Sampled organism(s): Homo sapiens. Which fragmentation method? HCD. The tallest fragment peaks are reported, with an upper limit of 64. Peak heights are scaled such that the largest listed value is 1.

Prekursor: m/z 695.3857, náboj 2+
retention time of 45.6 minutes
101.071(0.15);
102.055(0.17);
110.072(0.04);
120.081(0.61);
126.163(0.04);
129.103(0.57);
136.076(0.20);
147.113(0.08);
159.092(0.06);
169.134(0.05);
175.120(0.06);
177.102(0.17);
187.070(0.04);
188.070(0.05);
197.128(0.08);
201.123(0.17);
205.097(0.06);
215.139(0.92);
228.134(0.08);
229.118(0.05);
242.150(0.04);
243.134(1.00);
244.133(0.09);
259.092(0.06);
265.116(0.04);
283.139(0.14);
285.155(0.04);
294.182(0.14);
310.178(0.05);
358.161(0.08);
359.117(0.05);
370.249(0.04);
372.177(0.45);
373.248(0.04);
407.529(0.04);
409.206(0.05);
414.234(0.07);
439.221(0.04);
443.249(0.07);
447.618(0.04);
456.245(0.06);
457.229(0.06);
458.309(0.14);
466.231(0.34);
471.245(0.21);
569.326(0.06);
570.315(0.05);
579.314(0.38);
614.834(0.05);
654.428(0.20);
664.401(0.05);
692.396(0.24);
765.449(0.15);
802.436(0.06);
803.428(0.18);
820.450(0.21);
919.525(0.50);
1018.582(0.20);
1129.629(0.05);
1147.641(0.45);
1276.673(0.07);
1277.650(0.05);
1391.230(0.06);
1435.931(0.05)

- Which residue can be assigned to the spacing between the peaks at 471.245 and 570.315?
  Observed difference: 99.070. Matching residue: valine (V). Residue mass: 99.068.

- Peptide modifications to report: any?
  No modifications to list.

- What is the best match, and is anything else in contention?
  LEEVVQILGDKF
Match confidence: secure

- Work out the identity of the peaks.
    243.134 b2
  215.139 a2
  120.081 immonium F
  919.525 y8
  372.177 b3
  1147.641 y10
  579.314 y5
  466.231 y4
  692.396 y6
  471.245 b4
  820.450 y7
  1018.582 y9
  803.428 y7-NH3
  102.055 immonium E
  201.123 internal EV-CO
  101.071 immonium Q
  294.182 y2
  228.134 internal VQ
  358.161 internal EEV
  1276.673 y11
  414.234 internal LGDK
  443.249 a4
  456.245 internal EVVQ
  259.092 internal EE
  457.229 internal EEVV
  802.436 y7-H2O
  570.315 b5
  229.118 internal EV
  409.206 y3
  1129.629 y10-H2O
  242.150 internal QI

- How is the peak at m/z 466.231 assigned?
  m/z 466.231 corresponds to y4, i.e. the last 4 residues (GDKF), charge 1+.